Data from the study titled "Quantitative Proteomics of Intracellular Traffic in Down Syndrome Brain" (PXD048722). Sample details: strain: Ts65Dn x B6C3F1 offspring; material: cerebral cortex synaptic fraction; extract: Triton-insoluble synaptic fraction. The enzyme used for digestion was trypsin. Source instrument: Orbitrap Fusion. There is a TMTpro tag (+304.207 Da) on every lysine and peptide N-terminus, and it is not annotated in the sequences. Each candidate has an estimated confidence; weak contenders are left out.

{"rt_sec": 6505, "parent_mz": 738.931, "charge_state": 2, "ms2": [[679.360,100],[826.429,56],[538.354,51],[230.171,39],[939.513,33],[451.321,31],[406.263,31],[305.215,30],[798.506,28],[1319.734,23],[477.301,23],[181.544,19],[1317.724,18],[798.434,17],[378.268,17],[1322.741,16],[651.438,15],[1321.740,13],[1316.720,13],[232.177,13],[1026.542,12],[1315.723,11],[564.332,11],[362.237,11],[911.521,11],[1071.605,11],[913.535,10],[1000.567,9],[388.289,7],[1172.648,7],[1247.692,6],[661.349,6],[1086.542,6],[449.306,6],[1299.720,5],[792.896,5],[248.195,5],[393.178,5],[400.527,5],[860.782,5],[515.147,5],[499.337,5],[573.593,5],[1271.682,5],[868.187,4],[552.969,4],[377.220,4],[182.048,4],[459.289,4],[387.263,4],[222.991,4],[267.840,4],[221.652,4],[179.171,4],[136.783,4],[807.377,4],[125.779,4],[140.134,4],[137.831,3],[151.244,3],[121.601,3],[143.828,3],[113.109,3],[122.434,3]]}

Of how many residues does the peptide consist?
A total of 8 residues.

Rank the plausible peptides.
TASDFISK (prob. 0.99)

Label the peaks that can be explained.
y1 = 451.32; y2 = 538.35; y3 = 651.44; y4 = 798.51; y5 = 913.54; y6 = 1000.57; y7 = 1071.61; b1 = 406.26; b2 = 477.30; b3 = 564.33; b4 = 679.36; b5 = 826.43; b6 = 939.51; b7 = 1026.54; b2-H2O = 459.29; b4-H2O = 661.35; a1 = 378.27; a2 = 449.31; a5 = 798.43; a6 = 911.52; intact tag = 305.22

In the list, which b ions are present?
b1, b2, b3, b4, b5, b6 and b7.